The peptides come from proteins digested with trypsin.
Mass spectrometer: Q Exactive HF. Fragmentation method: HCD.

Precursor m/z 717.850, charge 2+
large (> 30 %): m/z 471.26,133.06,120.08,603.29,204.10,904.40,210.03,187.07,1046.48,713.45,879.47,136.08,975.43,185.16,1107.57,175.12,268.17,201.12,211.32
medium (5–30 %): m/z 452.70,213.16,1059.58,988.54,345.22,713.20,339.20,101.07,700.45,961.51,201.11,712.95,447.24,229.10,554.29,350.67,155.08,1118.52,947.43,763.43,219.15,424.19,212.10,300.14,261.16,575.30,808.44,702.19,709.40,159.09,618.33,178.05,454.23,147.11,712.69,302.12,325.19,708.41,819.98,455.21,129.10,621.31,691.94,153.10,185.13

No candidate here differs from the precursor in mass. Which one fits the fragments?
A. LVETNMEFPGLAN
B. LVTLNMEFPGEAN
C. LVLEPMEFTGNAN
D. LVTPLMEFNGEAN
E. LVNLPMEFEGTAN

A (LVETNMEFPGLAN).

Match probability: 99%
Matched peaks: 133.06 (y1) | 204.10 (y2) | 471.26 (y5) | 618.33 (y6) | 213.16 (b2) | 1118.52 (b10) | 187.07 (y2-NH3) | 454.23 (y5-NH3) | 975.43 (y9-NH3) | 185.16 (a2) | 268.17 (int. PGL) | 339.20 (int. PGLA) | 120.08 (imm. F)